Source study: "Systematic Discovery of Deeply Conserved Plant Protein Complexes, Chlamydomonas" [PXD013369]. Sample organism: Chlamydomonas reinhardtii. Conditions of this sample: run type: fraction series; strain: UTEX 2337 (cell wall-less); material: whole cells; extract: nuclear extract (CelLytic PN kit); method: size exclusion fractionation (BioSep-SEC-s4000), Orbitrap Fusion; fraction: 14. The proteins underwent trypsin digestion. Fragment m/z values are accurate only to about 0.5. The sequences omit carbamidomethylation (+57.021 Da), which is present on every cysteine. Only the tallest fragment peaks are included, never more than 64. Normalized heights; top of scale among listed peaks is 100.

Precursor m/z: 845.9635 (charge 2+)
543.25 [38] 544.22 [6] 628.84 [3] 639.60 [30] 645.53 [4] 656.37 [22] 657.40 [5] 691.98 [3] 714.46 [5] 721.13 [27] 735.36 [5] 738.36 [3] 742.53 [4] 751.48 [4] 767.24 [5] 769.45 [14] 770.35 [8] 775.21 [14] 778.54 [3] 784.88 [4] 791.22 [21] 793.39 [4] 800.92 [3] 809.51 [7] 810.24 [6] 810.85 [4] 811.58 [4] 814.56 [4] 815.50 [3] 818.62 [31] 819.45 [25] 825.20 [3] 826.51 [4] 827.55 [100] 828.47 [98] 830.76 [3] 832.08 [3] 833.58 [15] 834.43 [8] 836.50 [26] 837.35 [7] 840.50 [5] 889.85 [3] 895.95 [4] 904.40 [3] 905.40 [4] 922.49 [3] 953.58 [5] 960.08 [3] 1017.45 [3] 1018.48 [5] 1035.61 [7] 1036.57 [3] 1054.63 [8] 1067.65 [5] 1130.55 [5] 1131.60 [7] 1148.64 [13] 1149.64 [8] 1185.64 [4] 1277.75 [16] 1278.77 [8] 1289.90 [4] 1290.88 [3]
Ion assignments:
543.25  y5+
544.22  y5+ 13C
639.60  y12++
656.37  y6+
657.40  y6+ 13C
721.13  y13++
738.36  b6+
751.48  y7-H2O+
769.45  y7+
770.35  y7+ 13C
840.50  y8+
904.40  b8-H2O+
905.40  b8-NH3+
922.49  b8+
953.58  y9+
1017.45  b9-H2O+
1018.48  b9-NH3+
1035.61  b9+
1036.57  b9+ 13C
1067.65  y10+
1130.55  b10-H2O+
1131.60  b10-NH3+
1148.64  b10+
1149.64  b10+ 13C
1277.75  y12+
1278.77  y12+ 13C
Peptide: SYYPLNLALLPEAAR, probability 99%
Modified residues: none
Formula: C79H123N19O22
Explained intensity: 36%
Bonds covered: 8 of 14
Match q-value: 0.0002
Measured neutral mass: 1689.912 Da
Residues the ladder does not order: S1-Y2, P4-L5, P11-R15